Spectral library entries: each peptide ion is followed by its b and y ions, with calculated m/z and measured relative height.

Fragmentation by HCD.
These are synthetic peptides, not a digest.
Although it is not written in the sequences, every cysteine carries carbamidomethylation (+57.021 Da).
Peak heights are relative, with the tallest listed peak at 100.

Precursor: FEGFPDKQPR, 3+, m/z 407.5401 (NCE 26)
| 175.12 | 2 | = y1
| 264.67 | 4 | = y4^2
| 272.17 | 10 | = y2
| 277.12 | 16 | = b2
| 334.14 | 5 | = b3
| 370.71 | 100 | = y6^2
| 400.23 | 9 | = y3
| 444.24 | 9 | = y7^2
| 472.75 | 78 | = y8^2
| 481.21 | 2 | = b4
| 537.27 | 72 | = y9^2
| 643.35 | 7 | = y5
| 740.40 | 30 | = y6

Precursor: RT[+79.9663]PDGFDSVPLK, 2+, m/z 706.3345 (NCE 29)
| 147.11 | 23 | = y1
| 260.20 | 6 | = y2
| 338.12 | 63 | = b2
| 357.25 | 100 | = y3
| 456.32 | 2 | = y4
| 478.68 | 2 | = b8^2
| 543.35 | 15 | = y5
| 550.20 | 15 | = b4
| 658.38 | 3 | = y6
| 754.29 | 2 | = b6
| 862.47 | 9 | = y8
| 869.32 | 14 | = b7
| 956.35 | 7 | = b8
| 1055.42 | 23 | = b9
| 1074.55 | 37 | = y10
| 1265.56 | 6 | = b11

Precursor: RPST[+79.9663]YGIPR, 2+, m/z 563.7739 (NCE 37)
| 175.12 | 54 | = y1
| 254.16 | 100 | = b2
| 272.17 | 72 | = y2
| 442.28 | 21 | = y4
| 605.34 | 79 | = y5
| 742.29 | 10 | = b6

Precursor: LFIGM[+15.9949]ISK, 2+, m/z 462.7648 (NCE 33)
| 147.11 | 13 | = y1
| 234.14 | 29 | = y2
| 261.16 | 42 | = b2
| 332.69 | 3 | = y6^2
| 347.23 | 17 | = y3
| 494.26 | 7 | = y4
| 551.29 | 72 | = y5
| 578.30 | 2 | = b5
| 664.37 | 100 | = y6
| 811.44 | 28 | = y7

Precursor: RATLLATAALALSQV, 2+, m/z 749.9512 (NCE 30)
| 118.09 | 1 | = y1
| 246.14 | 24 | = y2
| 333.18 | 29 | = y3
| 364.23 | 2 | = b7^2
| 399.75 | 25 | = b8^2
| 435.26 | 92 | = b9^2
| 442.28 | 3 | = b4
| 446.26 | 7 | = y4
| 491.81 | 100 | = b10^2
| 517.30 | 5 | = y5
| 527.32 | 67 | = b11^2
| 555.36 | 6 | = b5
| 583.87 | 6 | = b12^2
| 626.40 | 10 | = b6
| 627.38 | 12 | = b13^2
| 630.38 | 3 | = y6
| 701.42 | 1 | = y7
| 727.45 | 8 | = b7
| 798.48 | 15 | = b8
| 869.52 | 77 | = b9
| 982.60 | 38 | = b10
| 1053.64 | 70 | = b11
| 1166.73 | 51 | = b12
| 1253.76 | 29 | = b13

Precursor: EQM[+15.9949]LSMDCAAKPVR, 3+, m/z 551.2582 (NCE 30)
| 175.12 | 6 | = y1
| 258.11 | 6 | = b2
| 371.24 | 21 | = y3
| 401.22 | 16 | = y7^2
| 405.14 | 3 | = b3
| 458.74 | 16 | = y8^2
| 499.34 | 7 | = y4
| 524.26 | 45 | = y9^2
| 567.77 | 100 | = y10^2
| 570.37 | 11 | = y5
| 624.32 | 40 | = y11^2
| 641.41 | 7 | = y6
| 697.83 | 16 | = y12^2
| 801.44 | 6 | = y7
| 916.47 | 8 | = y8
| 1047.51 | 3 | = y9
| 1134.54 | 5 | = y10

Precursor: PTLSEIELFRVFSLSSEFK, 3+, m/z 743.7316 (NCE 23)
| 199.11 | 50 | = b2
| 294.18 | 25 | = y2
| 851.46 | 25 | = y14^2
| 959.50 | 75 | = y16^2
| 1016.04 | 100 | = y17^2
| 1066.57 | 50 | = y18^2

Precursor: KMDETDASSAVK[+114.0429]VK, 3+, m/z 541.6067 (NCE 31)
| 147.11 | 14 | = y1
| 246.18 | 21 | = y2
| 260.14 | 4 | = b2
| 294.20 | 11 | = y4^2
| 329.72 | 4 | = y5^2
| 360.65 | 7 | = b6^2
| 373.23 | 9 | = y6^2
| 375.17 | 5 | = b3
| 396.17 | 10 | = b7^2
| 416.75 | 5 | = y7^2
| 439.68 | 6 | = b8^2
| 488.32 | 99 | = y3
| 504.21 | 10 | = b4
| 587.39 | 100 | = y4
| 605.26 | 11 | = b5
| 658.42 | 65 | = y5
| 720.29 | 91 | = b6
| 738.85 | 2 | = b13^2
| 745.46 | 63 | = y6
| 791.32 | 50 | = b7
| 832.49 | 26 | = y7
| 878.36 | 19 | = b8
| 903.53 | 4 | = y8
| 965.39 | 12 | = b9
| 1036.43 | 13 | = b10
| 1135.49 | 4 | = b11

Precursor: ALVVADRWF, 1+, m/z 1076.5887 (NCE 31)
| 185.13 | 15 | = b2
| 284.20 | 44 | = b3
| 383.27 | 18 | = b4
| 508.27 | 100 | = y3
| 725.43 | 54 | = b7
| 911.51 | 15 | = b8

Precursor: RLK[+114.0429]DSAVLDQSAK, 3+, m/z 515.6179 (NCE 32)
| 147.11 | 5 | = y1
| 218.15 | 5 | = y2
| 270.19 | 3 | = b2
| 305.18 | 13 | = y3
| 314.18 | 3 | = b4^2
| 331.18 | 4 | = y6^2
| 357.70 | 3 | = b5^2
| 380.71 | 2 | = y7^2
| 393.22 | 9 | = b6^2
| 433.24 | 17 | = y4
| 442.75 | 3 | = b7^2
| 512.33 | 5 | = b3
| 548.27 | 55 | = y5
| 627.36 | 13 | = b4
| 661.35 | 100 | = y6
| 714.39 | 10 | = b5
| 760.42 | 37 | = y7
| 785.43 | 47 | = b6
| 831.46 | 7 | = y8
| 884.49 | 16 | = b7
| 918.49 | 2 | = y9

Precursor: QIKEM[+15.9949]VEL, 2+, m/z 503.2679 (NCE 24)
| 132.10 | 84 | = y1
| 242.15 | 12 | = b2
| 261.14 | 29 | = y2
| 323.67 | 10 | = b5^2
| 373.20 | 23 | = b6^2
| 437.72 | 100 | = b7^2
| 646.32 | 17 | = b5
| 745.39 | 52 | = b6
| 764.39 | 34 | = y6
| 874.43 | 36 | = b7

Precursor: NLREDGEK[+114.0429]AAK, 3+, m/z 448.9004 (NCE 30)
| 147.11 | 39 | = y1
| 218.15 | 31 | = y2
| 266.17 | 5 | = y4^2
| 289.19 | 50 | = y3
| 330.69 | 12 | = y5^2
| 359.20 | 9 | = y6^2
| 531.32 | 33 | = y4
| 559.28 | 43 | = y9^2
| 564.28 | 16 | = b9^2
| 599.79 | 8 | = b10^2
| 615.83 | 100 | = y10^2
| 628.30 | 28 | = b5
| 660.37 | 10 | = y5
| 685.33 | 19 | = b6
| 717.39 | 10 | = y6
| 814.37 | 31 | = b7
| 832.42 | 7 | = y7